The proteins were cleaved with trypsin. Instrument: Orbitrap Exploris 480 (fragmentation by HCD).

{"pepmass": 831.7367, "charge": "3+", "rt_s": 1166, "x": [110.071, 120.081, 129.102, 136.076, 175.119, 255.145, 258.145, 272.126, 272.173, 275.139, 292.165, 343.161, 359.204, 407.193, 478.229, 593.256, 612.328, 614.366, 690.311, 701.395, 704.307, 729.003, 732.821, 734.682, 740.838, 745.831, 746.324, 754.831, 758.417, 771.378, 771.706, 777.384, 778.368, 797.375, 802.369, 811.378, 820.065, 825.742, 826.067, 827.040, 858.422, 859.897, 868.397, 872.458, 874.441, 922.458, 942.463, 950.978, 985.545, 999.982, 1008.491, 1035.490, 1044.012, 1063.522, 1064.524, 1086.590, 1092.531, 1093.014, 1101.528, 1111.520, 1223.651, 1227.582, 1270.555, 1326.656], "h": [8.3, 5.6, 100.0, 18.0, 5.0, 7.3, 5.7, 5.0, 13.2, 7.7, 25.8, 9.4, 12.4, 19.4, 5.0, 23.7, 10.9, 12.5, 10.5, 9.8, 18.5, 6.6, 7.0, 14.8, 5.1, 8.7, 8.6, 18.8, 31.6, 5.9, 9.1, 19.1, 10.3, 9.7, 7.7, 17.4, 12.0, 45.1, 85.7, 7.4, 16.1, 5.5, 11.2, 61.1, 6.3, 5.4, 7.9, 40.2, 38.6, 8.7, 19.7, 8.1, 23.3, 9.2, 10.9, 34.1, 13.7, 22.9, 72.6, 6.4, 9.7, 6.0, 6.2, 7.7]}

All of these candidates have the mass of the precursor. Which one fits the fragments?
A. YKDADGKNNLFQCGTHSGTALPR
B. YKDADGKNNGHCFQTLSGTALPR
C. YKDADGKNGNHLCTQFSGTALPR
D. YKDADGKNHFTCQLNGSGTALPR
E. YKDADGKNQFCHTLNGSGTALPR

E, that is, YKDADGKNQFCHTLNGSGTALPR. Matched b and y fragment ions: 17 for A, 16 for B, 16 for C, 22 for D and 28 for E.

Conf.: 0.99
Ions assigned: y1 = 175.119 | y2 = 272.173 | y6 = 614.366 | y7 = 701.395 | y8 = 758.417 | y9 = 872.458 | y10 = 985.545 | y11 = 1086.590 | y12 = 1223.651 | y12^2 = 612.328 | y13 = 1326.656 | y16^2 = 858.422 | y17^2 = 922.458 | y18^2 = 950.978 | y19^2 = 1008.491 | y20^2 = 1044.012 | y21^2 = 1101.528 | y21^3 = 734.682 | y22^3 = 777.384 | b2 = 292.165 | b3 = 407.193 | b4 = 478.229 | b5 = 593.256 | b7 = 778.368 | b11 = 1270.555 | b12^2 = 704.307 | b13^2 = 754.831 | b14^2 = 811.378 | b15^2 = 868.397 | b21^2 = 1111.520 | y2-NH3 = 255.145 | y18-NH3^2 = 942.463 | y19-NH3^2 = 999.982 | y20-NH3^2 = 1035.490 | y21-NH3^2 = 1093.014 | b2-NH3 = 275.139 | b13-H2O^2 = 745.831 | b13-NH3^2 = 746.324 | b14-H2O^2 = 802.369 | prec-H2O^3 = 825.742 | prec-NH3^3 = 826.067 | Imm-H = 110.071 | Imm-F = 120.081 | Imm-Y = 136.076